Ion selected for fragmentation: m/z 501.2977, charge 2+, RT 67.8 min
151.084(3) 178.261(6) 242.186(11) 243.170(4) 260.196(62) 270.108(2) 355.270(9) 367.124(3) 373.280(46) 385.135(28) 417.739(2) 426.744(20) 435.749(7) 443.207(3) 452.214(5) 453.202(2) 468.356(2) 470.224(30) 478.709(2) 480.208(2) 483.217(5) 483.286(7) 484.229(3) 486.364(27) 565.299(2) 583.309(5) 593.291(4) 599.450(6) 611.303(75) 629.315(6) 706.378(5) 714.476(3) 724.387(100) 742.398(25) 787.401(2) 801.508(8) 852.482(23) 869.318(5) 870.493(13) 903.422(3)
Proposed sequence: EASDLIIKL - firm, 99%
Modifications: none; Explained intensity: 83%; Backbone bonds with an ion: 7 of 8; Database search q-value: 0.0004; Precursor neutral mass: 1000.581 Da
Fragment ions: b7-H2O+ (724.387), b6-H2O+ (611.303), y2+ (260.196), y3+ (373.280), b4-H2O+ (385.135), y4+ (486.364), b7+ (742.398), b8-H2O+ (852.482), b8-H2O++ (426.744), b8+ (870.493), y2-H2O+ (242.186), y3-H2O+ (355.270), y7+ (801.508), b8++ (435.749), y5+ (599.450), b6+ (629.315), y2-NH3+ (243.170), y6+ (714.476), y4-H2O+ (468.356), b3-H2O+ (270.108)

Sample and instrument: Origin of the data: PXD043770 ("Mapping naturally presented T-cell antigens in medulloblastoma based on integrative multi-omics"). The material is from Homo sapiens. The sample: material: brain tumor tissue; clinical group: medulloblastoma; extract: HLA class I immunoprecipitation (W6/32). The spectra come from peptides that were not subjected to protease digestion. Fragment spectra were generated by CID and measured on Orbitrap Fusion Lumos.